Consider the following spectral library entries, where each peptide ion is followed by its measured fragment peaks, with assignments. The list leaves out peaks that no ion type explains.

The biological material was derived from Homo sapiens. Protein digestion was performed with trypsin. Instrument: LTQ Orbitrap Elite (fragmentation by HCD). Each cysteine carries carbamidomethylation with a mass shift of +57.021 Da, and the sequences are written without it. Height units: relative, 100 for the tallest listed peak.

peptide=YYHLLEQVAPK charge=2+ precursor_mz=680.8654
129.102		19.7 [y1-H2O]
130.085		7.1 [y1-NH3]
136.076		43.5 [Imm-Y]
147.113		22.9 [y1]
169.097		3.5 [internal-AP]
223.156		13.9 [internal-HL-CO]
226.154		17.3 [y2-H2O]
244.165		100.0 [y2]
251.150		23.2 [internal-HL]
258.107		3.4 [internal-EQ]
299.137		15.1 [a2]
301.130		12.7 [internal-YH]
315.203		26.3 [y3]
364.233		4.3 [internal-HLL]
371.192		4.8 [internal-LEQ]
410.201		3.4 [b6 2+]
446.182		9.8 [b3-H2O]
464.192		65.9 [b3]
470.258		6.1 [internal-LEQV]
474.234		5.2 [b7 2+]
493.273		4.2 [internal-HLLE]
517.803		57.5 [y9 2+]
527.296		4.0 [internal-YHLL]
542.324		6.0 [y5]
549.281		5.9 [a4]
577.276		18.7 [b4]
599.337		8.8 [y10 2+]
671.373		14.6 [y6]
690.361		12.3 [b5]
784.456		44.6 [y7]
819.406		11.7 [b6]
897.539		43.2 [y8]
947.462		23.3 [b7]
1034.603		19.8 [y9]
1046.538		13.1 [b8]
1117.563		9.3 [b9]
Confidence in the match: secure

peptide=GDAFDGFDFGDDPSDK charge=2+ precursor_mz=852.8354
120.081		43.8 [Imm-F]
147.112		5.5 [y1]
173.056		8.0 [b2]
191.117		9.4 [internal-AF-CO]
219.112		3.8 [internal-AF]
235.107		4.6 [internal-FD-CO]
244.092		30.1 [b3]
262.138		6.8 [y2]
263.102		9.3 [internal-FD]
300.116		5.8 [internal-DPS]
320.123		9.2 [internal-FDG]
334.136		4.9 [internal-DAF]
349.168		4.6 [y3]
363.166		5.6 [a4]
391.159		6.3 [b4]
428.209		7.8 [y4-H2O]
435.151		8.6 [internal-DGFD]
446.224		100.0 [y4]
488.177		8.3 [b5-H2O]
561.250		17.1 [y5]
733.304		19.5 [y7]
880.367		25.9 [y8]
995.385		22.4 [y9]
1142.461		6.6 [y10]
1199.475		24.8 [y11]
1314.518		20.3 [y12]
1461.582		5.9 [y13]
Confidence in the match: secure